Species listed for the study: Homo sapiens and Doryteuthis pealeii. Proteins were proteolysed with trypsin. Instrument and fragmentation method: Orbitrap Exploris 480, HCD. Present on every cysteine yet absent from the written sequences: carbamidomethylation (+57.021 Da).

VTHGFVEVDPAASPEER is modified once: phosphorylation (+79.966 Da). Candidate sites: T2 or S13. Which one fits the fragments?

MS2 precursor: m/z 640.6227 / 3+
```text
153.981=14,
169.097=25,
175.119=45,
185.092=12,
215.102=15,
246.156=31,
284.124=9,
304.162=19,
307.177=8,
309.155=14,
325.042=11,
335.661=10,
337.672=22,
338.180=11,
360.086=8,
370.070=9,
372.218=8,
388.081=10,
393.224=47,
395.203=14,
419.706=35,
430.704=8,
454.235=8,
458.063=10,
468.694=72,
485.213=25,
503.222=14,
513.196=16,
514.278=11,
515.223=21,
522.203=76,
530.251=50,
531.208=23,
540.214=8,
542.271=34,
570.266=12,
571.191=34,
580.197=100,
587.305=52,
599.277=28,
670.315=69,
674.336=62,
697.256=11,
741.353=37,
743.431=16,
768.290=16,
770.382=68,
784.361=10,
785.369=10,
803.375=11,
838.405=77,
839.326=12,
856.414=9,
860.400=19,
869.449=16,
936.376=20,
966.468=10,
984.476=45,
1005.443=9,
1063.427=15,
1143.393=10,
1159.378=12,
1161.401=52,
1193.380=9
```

When tested against y8(2+) at 468.694, b7 at 770.382 and b9 at 984.476, the placement at S13 holds and the placement at T2 does not. It sits on S13: VTHGFVEVDPAAS[Phospho]PEER.

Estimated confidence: 0.99
Peak labels: {"838.405": "y8-H3PO4", "468.694": "y8(2+)", "670.315": "y6-H3PO4", "770.382": "b7", "530.251": "y4", "175.119": "y1", "984.476": "b9", "741.353": "y7-H3PO4", "419.706": "y8-H3PO4(2+)", "542.271": "b5", "599.277": "y5-H3PO4", "169.097": "int. PA", "936.376": "y8", "304.162": "y2", "869.449": "b8", "768.290": "y6", "215.102": "int. VD", "395.203": "b4", "839.326": "y7", "338.180": "b3", "697.256": "y5", "514.278": "a5", "335.661": "y6-H3PO4(2+)", "966.468": "b9-H2O", "284.124": "int. DPA"}